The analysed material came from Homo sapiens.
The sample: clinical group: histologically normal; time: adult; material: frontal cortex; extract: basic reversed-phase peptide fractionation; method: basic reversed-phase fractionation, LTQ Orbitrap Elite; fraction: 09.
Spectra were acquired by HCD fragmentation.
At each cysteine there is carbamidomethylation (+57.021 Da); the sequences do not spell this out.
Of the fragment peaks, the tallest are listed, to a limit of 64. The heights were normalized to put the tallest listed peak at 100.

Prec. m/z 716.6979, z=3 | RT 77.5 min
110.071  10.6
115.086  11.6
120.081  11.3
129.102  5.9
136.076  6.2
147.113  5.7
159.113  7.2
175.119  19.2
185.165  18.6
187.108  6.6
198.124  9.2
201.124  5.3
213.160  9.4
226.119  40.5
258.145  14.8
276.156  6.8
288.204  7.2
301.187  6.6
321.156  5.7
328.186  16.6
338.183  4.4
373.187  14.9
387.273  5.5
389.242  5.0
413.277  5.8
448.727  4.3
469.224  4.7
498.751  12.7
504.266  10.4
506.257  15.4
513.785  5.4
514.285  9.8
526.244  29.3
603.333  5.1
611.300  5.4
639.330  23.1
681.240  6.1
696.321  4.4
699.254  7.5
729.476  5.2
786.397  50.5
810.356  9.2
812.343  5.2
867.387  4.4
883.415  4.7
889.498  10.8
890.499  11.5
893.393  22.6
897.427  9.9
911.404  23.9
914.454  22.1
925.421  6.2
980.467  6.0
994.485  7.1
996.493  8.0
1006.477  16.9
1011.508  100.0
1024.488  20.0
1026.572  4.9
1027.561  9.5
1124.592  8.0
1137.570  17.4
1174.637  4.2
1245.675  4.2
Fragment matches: 175.119 y1 +R | 338.183 y2 +Y | 469.224 y3 +M | 526.244 y4 +G | 639.330 y5 +L | 786.397 y6 +F | 914.454 y7 +Q | 1011.508 y8 +P | 506.257 y8(2+) | 1124.592 y9 +L | 213.160 b2 +IV | 810.356 b7 | 911.404 b8 +T | 1024.488 b9 +L | 1137.570 b10 +L | 321.156 y2-NH3 | 897.427 y7-NH3 | 994.485 y8-NH3 | 893.393 b8-H2O | 1006.477 b9-H2O | 185.165 a2 | 996.493 a9 | 198.124 internal PQ-CO | 226.119 internal PQ | 373.187 internal PQF | 110.071 immonium H | 120.081 immonium F | 136.076 immonium Y
First choice: IVECHGNTLLPQFLGMYR
How sure: 0.99
Modified residues: only the fixed ones
From protein: Phosphatidylinositol 5-phosphate 4-kinase type-2 beta (PIP4K2B, P78356)
Organism: Homo sapiens
Neutral mass: 2147.072 Da
Residues whose order the peaks leave open: I1-V2, E3-N7